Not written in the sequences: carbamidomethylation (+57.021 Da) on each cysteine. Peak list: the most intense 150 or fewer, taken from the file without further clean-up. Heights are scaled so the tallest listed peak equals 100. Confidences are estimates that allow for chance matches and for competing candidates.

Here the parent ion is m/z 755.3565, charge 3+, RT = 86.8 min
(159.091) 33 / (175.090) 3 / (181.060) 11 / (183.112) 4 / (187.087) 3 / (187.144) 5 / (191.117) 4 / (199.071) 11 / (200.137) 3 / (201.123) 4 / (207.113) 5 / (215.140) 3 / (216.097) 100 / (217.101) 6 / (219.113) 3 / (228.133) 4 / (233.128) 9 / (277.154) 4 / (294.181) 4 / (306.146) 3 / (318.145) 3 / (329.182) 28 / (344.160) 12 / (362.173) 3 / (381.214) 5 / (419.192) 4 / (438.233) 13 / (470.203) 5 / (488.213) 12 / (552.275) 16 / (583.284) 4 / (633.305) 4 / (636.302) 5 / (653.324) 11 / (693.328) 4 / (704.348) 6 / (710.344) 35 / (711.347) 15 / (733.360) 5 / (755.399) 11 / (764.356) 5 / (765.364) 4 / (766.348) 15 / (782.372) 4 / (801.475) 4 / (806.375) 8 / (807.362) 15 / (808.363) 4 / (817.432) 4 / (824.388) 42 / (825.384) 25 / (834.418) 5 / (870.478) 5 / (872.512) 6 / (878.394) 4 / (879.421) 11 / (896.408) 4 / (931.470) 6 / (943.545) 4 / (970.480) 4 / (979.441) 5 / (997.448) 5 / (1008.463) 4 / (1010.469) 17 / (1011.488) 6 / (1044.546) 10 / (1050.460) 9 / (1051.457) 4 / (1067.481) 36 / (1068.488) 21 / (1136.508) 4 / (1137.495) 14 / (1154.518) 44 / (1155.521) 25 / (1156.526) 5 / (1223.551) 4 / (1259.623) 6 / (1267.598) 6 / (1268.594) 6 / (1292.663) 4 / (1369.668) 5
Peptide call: SQIYSGPYTLSGWNGTNGSFK
Assignment confidence: confident
Mods: none; Theoretical neutral mass: 2263.0546 Da; Error: -3.0 ppm; Explained intensity: 78%; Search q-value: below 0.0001; Taxon: Streptococcus mutans; Order taken from the database: S1-Q2, Y4-G6, F20-K21
Fragment annotation: 159.091 = imm W; 183.112 = LS-18 internal; 187.144 = TL-28 internal; 199.071 = b2-17; 201.123 = LS internal; 215.140 = TL internal; 216.097 = b2; 217.101 = b2 iso1; 277.154 = y2-17; 294.181 = y2; 318.145 = GPY internal; 329.182 = b3; 344.160 = PYT-18 internal; 362.173 = PYT internal; 381.214 = y3; 419.192 = GPYT internal; 438.233 = y4; 552.275 = y5; 636.302 = b6; 653.324 = y6; 693.328 = y7-17; 710.344 = y7; 711.347 = y7 iso1; 733.360 = b7; 766.348 = y14(2+); 806.375 = y8-18; 807.362 = y8-17; 808.363 = y8-17 iso1; 824.388 = y8; 825.384 = y8 iso1; 878.394 = b8-18; 896.408 = b8; 979.441 = b9-18; 997.448 = b9; 1010.469 = y9; 1050.460 = y10-17; 1051.457 = y10-17 iso1; 1067.481 = y10; 1068.488 = y10 iso1; 1136.508 = y11-18; 1137.495 = y11-17; 1154.518 = y11; 1155.521 = y11 iso1; 1156.526 = y11 iso2; 1267.598 = y12; 1268.594 = y12 iso1

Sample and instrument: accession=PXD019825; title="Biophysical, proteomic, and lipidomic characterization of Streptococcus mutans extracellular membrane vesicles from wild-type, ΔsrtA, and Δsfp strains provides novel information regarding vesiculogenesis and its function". The sample originates from Streptococcus mutans serotype C. Sample details: material: cytoplasmic membrane; medium: Terleckyj defined medium; genotype: srtA deletion. Digestion: trypsin. Data acquired on Q Exactive HF.